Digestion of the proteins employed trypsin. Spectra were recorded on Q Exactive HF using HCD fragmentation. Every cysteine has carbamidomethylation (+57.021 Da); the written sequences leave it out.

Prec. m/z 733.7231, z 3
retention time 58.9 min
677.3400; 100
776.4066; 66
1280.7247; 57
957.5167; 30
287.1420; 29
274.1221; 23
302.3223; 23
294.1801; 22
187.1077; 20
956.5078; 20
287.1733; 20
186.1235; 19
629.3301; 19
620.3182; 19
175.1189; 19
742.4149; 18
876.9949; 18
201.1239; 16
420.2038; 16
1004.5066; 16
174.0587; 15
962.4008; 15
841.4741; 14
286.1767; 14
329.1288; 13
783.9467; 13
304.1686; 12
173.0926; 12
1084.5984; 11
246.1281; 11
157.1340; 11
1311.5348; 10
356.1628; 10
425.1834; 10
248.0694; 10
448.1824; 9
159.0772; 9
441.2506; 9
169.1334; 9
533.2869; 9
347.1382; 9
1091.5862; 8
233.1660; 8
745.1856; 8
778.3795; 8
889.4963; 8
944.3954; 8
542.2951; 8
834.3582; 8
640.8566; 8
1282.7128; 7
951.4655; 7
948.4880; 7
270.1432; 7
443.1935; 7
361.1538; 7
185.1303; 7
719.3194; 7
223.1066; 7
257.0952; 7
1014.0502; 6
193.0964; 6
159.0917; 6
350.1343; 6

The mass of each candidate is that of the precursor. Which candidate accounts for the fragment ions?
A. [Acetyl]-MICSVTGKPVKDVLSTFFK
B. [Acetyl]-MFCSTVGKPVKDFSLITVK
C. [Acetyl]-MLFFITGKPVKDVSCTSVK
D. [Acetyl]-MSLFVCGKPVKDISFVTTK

A, that is, [Acetyl]-MICSVTGKPVKDVLSTFFK. Counting the matched b and y ions gives 14 for A, 1 for B, 2 for C and 2 for D.

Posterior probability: 99%
Ion assignments:
174.0587	b1
287.1420	b2
287.1733	TGK internal
294.1801	y2
329.1288	CSV-H2O internal
347.1382	CSV internal
361.1538	ICS internal
441.2506	y3
448.1824	CSVT internal
542.2951	y4
629.3301	y5
640.8566	y11^2
742.4149	y6
783.9467	y14^2
841.4741	y7
876.9949	y16^2
948.4880	y17-NH3^2
956.5078	y8
1084.5984	y9
1280.7247	y11